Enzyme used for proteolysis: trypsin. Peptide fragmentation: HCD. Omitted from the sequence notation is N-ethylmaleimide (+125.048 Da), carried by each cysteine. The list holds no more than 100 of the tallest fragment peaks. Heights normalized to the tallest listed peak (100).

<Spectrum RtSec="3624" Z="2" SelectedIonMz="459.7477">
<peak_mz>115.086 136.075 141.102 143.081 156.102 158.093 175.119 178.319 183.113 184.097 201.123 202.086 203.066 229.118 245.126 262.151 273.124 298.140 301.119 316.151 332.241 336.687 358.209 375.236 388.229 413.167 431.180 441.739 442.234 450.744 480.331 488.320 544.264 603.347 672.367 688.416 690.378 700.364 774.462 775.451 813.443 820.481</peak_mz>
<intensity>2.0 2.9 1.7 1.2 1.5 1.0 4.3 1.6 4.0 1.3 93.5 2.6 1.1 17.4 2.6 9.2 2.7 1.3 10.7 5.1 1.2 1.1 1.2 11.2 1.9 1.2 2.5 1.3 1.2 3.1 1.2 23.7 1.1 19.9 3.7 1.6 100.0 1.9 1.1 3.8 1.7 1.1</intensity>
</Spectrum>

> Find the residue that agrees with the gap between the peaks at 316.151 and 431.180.
That is a gap of 115.029, so it matches aspartate (D) (residue mass 115.027).

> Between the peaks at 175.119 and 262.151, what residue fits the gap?
The gap amounts to 87.032; the matching residue is serine (S) at residue mass 87.032.

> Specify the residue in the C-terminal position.
R, that is, arginine.

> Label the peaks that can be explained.
690.378 [y6], 201.123 [a2], 488.320 [y4], 603.347 [y5], 229.118 [b2], 375.236 [y3], 262.151 [y2], 316.151 [b3], 175.119 [y1], 672.367 [y6-H2O], 450.744 [p-H2O 2+], 245.126 [y2-NH3], 431.180 [b4], 298.140 [b3-H2O], 413.167 [b4-H2O], 358.209 [y3-NH3], 336.687 [y6-H2O 2+], 544.264 [b5], 203.066 [internal SD], 158.093 [y1-NH3]

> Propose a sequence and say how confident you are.
DLSDLISR
Probability correct: 0.99

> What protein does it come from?
Glycosyltransferase family 90 protein (Rt10032_c02g1118, A0A511K9S3, Rhodotorula toruloides), residues 287 to 294; number of other genes with the same peptide: 2.

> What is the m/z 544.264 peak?
m/z 544.264: b5, the first 5 residues (DLSDL), charge 1+.

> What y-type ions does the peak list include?
y1, y2, y3, y4, y5 and y6.

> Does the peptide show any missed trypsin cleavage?
No missed cleavages.